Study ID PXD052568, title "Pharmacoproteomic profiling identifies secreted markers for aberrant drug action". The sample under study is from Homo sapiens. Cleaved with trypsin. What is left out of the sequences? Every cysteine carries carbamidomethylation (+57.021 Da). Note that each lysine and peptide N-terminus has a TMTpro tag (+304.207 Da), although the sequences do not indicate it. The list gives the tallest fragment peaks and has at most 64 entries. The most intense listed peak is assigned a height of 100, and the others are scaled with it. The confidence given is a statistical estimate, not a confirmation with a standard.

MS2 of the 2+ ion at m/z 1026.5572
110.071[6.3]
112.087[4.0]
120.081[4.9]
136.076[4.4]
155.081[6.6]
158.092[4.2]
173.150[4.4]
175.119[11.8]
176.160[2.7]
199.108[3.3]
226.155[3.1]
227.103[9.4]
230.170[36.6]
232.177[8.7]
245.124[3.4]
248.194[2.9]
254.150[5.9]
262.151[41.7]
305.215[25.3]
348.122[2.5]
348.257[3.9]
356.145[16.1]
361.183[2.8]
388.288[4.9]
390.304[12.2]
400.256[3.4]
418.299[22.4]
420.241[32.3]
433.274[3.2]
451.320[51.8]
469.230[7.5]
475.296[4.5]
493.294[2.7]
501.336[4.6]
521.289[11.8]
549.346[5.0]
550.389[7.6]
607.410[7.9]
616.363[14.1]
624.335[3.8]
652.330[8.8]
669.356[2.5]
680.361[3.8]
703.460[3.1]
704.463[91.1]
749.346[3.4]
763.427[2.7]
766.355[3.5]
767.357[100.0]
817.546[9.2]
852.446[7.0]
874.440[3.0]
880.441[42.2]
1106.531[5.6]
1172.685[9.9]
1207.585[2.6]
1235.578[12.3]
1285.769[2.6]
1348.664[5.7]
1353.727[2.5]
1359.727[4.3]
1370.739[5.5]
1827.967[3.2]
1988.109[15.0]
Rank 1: DTMDLPEELPGVK
Assignment confidence: 90%
PTMs: only the fixed ones
Calculated mass: 2051.1106 Da
Precursor mass error: -5.2 ppm
Share of listed intensity explained: 65%
Backbone bonds with an ion: 11 of 12
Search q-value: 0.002
Precursor neutral mass: 2051.100 Da
Residues the ladder does not order: P6-E7
Matched peaks:
  155.08 internal-PG
  199.11 internal-PE-CO
  227.10 internal-PE
  254.15 internal-PGV
  305.22 tag ion
  348.12 internal-TMD
  356.15 internal-PEE
  420.24 b1
  451.32 y1
  469.23 internal-LPEE
  493.29 a2
  521.29 b2
  550.39 y2
  607.41 y3
  624.34 a3
  652.33 b3
  704.46 y4
  749.35 b4-H2O
  767.36 b4
  817.55 y5
  852.45 a5
  880.44 b5
  1106.53 b7
  1172.69 y8
  1207.59 a8
  1235.58 b8
  1285.77 y9
  1348.66 b9